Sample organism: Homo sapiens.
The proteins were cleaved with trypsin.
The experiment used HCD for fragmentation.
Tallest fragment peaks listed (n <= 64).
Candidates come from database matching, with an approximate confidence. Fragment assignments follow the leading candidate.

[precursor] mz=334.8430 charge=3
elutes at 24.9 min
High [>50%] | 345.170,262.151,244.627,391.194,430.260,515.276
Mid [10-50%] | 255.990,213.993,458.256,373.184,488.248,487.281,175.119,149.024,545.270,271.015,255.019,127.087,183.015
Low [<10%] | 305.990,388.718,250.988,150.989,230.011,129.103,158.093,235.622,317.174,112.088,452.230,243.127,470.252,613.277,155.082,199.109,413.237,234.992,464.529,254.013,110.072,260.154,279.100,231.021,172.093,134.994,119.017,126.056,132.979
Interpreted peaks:
- 175.119: y1
- 262.151: y2
- 391.194: y3
- 488.248: y4
- 244.627: y4²⁺
- 545.270: y5
- 345.170: b3
- 458.256: b4
- 515.276: b5
- 158.093: y1-NH3
- 373.184: y3-H2O
- 235.622: y4-H2O²⁺
- 260.154: a2
- 317.174: a3
- 430.260: a4
- 487.281: a5
- 127.087: internal-GP-CO
- 155.082: internal-GP
- 112.088: imm(R-NH3)
Best candidate: RMGLGPESR (prob. 99%)
Chemical formula: C40H71N15O13S
Error: -0.5 ppm
Share of listed intensity explained: 69%
From protein: Large ribosomal subunit protein bL17m (MRPL17, Q9NRX2)
Location: 17-25
Observed mass: 1001.507 Da
Order not shown by the fragments: R1-G3